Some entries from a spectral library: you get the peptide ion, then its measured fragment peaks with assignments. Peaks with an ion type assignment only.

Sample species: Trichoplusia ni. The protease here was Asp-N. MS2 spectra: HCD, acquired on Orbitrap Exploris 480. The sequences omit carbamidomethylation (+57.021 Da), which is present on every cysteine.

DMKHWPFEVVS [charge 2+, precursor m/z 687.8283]
536.24=100.0% [b8^2+]
585.77=85.5% [b9^2+]
187.11=83.2% [y2-18]
698.31=76.0% [b5]
1071.47=60.2% [b8]
1170.54=51.1% [b9]
205.12=40.9% [y2]
219.08=40.1% [a2]
494.22=40.1% [b4-18]
374.17=37.2% [internal PFE]
159.09=27.3% [imm W]
473.24=27.0% [internal PFEV]
171.15=24.3% [internal VV-28]
217.13=19.7% [internal PF-28]
245.13=19.3% [internal PF]
324.15=18.3% [internal HW]
471.72=18.2% [b7^2+]
120.08=17.4% [imm F]
670.31=16.9% [a5]
199.14=16.4% [internal VV]
512.23=13.7% [b4]
201.12=12.8% [internal EV-28]
942.43=12.7% [b7]
1142.54=12.5% [a9]
621.31=12.2% [y10-18^2+]
277.12=11.1% [internal FE]
576.77=10.9% [b9-18^2+]
527.73=10.7% [b8-18^2+ isotope]
247.07=10.3% [b2]
229.12=10.3% [internal EV]
527.23=9.9% [b8-18^2+]
635.31=9.4% [b10^2+]
1043.48=9.3% [a8]
560.25=8.6% [internal WPFE]
Confidence: 0.99

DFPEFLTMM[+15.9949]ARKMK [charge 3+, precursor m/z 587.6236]
235.11=100.0% [a2]
227.10=46.0% [internal PE]
199.11=38.0% [internal PE-28]
120.08=34.6% [imm F]
636.83=33.1% [y10^2+]
717.89=32.0% [y12-64^2+]
500.26=28.0% [y12^3+]
129.10=27.3% [y1-18]
749.89=26.1% [y12^2+]
701.86=19.4% [y11^2+ isotope]
374.17=18.9% [internal FPE]
604.84=16.7% [y10-64^2+]
1012.51=16.1% [y8]
669.36=14.9% [y11-64^2+]
701.36=14.0% [y11^2+]
506.76=9.5% [y8^2+]
948.51=9.5% [y8-64]
263.10=9.4% [b2]
911.47=8.4% [y7]
147.11=7.8% [y1]
487.25=7.2% [internal PEFL]
563.80=7.2% [y9^2+ isotope]
847.47=6.8% [y7-64]
1125.59=6.4% [y9]
563.30=6.4% [y9^2+]
633.39=6.2% [y5]
692.35=6.1% [y11-18^2+]
780.42=6.0% [y6]
1272.67=6.0% [y10]
995.49=5.4% [y8-17]
627.83=5.2% [y10-18^2+]
277.12=5.1% [internal EF]
130.09=4.7% [y1-17]
1208.67=4.3% [y10-64]
554.80=4.1% [y9-17^2+]
278.15=4.0% [y2]
Confidence: 0.95